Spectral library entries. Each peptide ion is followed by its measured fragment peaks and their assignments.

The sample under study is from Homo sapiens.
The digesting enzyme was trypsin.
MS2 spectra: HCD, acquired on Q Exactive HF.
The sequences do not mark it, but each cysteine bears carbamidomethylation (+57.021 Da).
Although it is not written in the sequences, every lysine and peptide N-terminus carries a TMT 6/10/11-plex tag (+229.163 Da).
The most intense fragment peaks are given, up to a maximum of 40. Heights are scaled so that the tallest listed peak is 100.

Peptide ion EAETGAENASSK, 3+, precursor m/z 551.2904
    141.0658 7
    158.0924 13 = int NA-CO
    175.1189 13
    186.0874 9 = int NA
    201.0870 9 = int AE
    226.0821 17 = int EN-H2O
    230.1702 51 = cleaved tag
    244.0927 7 = int EN
    252.0978 9
    303.1776 6
    321.6683 22
    331.2180 6 = a1
    350.1790 14
    359.2125 22 = b1
    376.2757 40 = y1
    402.2551 9 = a2
    430.2497 33 = b2
    463.3075 74 = y2
    514.3185 6
    531.2976 11 = a3
    532.3291 7 = y3-H2O
    543.3344 6
    559.2925 49 = b3
    616.3137 8
    621.3765 23 = y4
    632.3433 6 = a4
    642.3300 10 = b4-H2O
    660.3397 27 = b4
    671.3925 5
    673.3350 6
    689.3656 6 = a5
    699.3509 17 = b5-H2O
    717.3612 100 = b5
    735.4199 10 = y5
    760.4034 26 = a6
    770.3880 5 = b6-H2O
    788.3983 55 = b6
    889.4464 8 = a7
    917.4409 30 = b7
    944.4794 8
Match probability: 99%

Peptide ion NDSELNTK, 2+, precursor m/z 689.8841
    110.0716 14
    136.0756 5
    173.1496 5
    175.1190 10
    175.1561 5
    176.1596 6
    185.1272 8
    186.1530 6
    188.1596 9
    208.3001 9
    208.3063 7
    230.1702 100 = cleaved tag
    230.1764 13
    247.1965 4
    316.2178 5 = a1
    344.2127 15 = b1
    376.2756 33 = y1
    387.2551 4
    459.2399 35 = b2
    473.3061 8
    477.3228 13 = y2
    546.2709 9 = b3
    560.2875 6
    583.7953 5
    591.3664 12 = y3
    647.3192 13 = a4
    657.8657 9
    675.3143 35 = b4
    681.3680 5 = precursor-NH3^2+
    704.4501 13 = y4
    760.4020 5 = a5
    788.3984 11 = b5
    902.4400 16 = b6
    920.5239 14 = y6
    1035.5509 4 = y7
    1149.5927 4
    1203.6113 5
    1206.6182 5
    1220.6289 8
    1221.6311 14
Match probability: 99%

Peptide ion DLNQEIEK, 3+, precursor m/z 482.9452
    120.0810 11
    136.0757 41
    185.1273 13
    197.1285 10
    226.0822 14
    230.1701 60 = cleaved tag
    230.1765 38
    240.0978 10
    241.0818 9
    273.2123 11
    329.2453 15
    345.1969 100 = b1
    359.2193 23
    376.2756 76 = y1
    384.2962 19
    428.3135 20
    430.2861 17 = a2
    442.2281 16
    458.2809 69 = b2
    475.3074 8
    487.3076 22 = y2-H2O
    498.3387 19
    499.3506 19
    505.3182 96 = y2
    544.3291 12 = a3
    572.3245 58 = b3
    573.3118 28
    589.3508 23
    616.3140 13
    618.4022 33 = y3
    628.3929 22
    672.3876 19 = a4
    683.3549 13 = b4-NH3
    700.3829 35 = b4
    702.3571 10
    720.3181 9
    784.4048 10
    801.4310 12 = a5
    829.4249 17 = b5
    830.4175 11
Match probability: 99%

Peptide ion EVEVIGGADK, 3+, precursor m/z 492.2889
    115.0505 2 = int GG
    120.0809 3
    136.0757 7
    141.0658 6
    167.1036 2
    171.1127 3 = int IG
    173.1497 2
    175.1189 2
    185.1273 3
    186.0873 2 = int GGA
    187.0712 2 = int AD
    228.1342 2 = int IGG
    230.1703 24 = cleaved tag
    230.1764 4
    251.1025 2
    329.1808 3
    331.2173 4 = a1
    344.2560 3
    359.2123 18 = b1
    376.2755 38 = y1
    427.2931 3
    430.2862 6 = a2
    455.2878 12
    458.2809 21 = b2
    526.3615 6
    554.3564 8
    559.3289 15 = a3
    562.3395 6 = y3
    586.3205 4
    587.3237 100 = b3
    619.3613 8 = y4
    621.2864 4
    640.3871 3
    658.3975 12 = a4
    668.3813 3 = b4-H2O
    676.3825 26 = y5
    686.3919 43 = b4
    736.3136 2
    799.4763 2 = b5
    807.3500 2
Match probability: 99%

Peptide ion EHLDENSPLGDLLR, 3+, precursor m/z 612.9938
    110.0716 23 = Imm-H
    120.0810 10
    136.0757 21
    158.0924 9 = y1-NH3
    175.1190 43 = y1
    183.1129 13
    183.1493 20
    185.1274 11
    229.1183 18 = int LD
    230.1701 42 = cleaved tag
    230.1765 18
    234.6420 23
    248.6395 14 = b2^2+
    271.1767 9 = y2-NH3
    286.1398 20 = int LGD
    331.2168 13 = a1
    359.2117 44 = b1
    362.6949 64 = b4^2+
    376.2756 28
    383.1924 17 = int PLGD
    384.2967 9
    401.2871 40 = y3
    427.2167 13 = b5^2+
    457.2971 11
    463.3076 22
    468.2771 25 = a2
    488.2555 9
    496.2718 100 = b2
    570.3817 10
    573.3131 9
    573.3358 36 = y5
    581.3617 8 = a3
    609.3565 15 = b3
    623.3387 13
    686.4193 27 = y6
    716.3665 84
    724.3826 24 = b4
    783.4724 43 = y7
    829.4507 22
    870.5032 9 = y8
Match probability: 99%